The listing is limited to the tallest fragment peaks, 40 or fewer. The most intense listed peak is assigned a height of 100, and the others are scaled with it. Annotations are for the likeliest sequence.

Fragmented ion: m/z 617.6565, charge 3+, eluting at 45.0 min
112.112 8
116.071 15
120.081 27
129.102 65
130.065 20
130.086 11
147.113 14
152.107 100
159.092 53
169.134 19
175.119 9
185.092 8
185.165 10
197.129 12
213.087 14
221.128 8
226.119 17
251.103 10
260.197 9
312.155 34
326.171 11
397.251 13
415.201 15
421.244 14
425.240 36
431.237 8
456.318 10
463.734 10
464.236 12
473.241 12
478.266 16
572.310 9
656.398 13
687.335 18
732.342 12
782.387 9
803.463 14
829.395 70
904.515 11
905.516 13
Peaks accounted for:
175.12  y1+
431.24  y4+
732.34  y6+
829.40  y7+
415.20  y7++
421.24  b3-H2O+
478.27  b4-H2O+
326.17  int(IPD)
159.09  Imm-W
First choice: EIK[+68.0262]GVQWIPDWGQAR
Match probability: 90%
Mods: crotonylation on K3 | Chemical formula: C86H127N23O23 | Mass error: +0.1 ppm | Explained intensity: 26% | Cleavages seen: 4 of 14 | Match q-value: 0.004 | From protein: Isoleucine--tRNA ligase (ileS, Q8XA49) | Organism: Escherichia coli | Residues the ladder does not order: E1-I8, D10-W11, G12-A14

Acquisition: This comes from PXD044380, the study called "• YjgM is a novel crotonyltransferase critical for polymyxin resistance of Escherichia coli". Sample: Escherichia coli. Sample details: material: whole-cell protein; genotype: wild type; extract: crotonyl-lysine peptide enrichment. The digestion used trypsin. Measured on Q Exactive (HCD).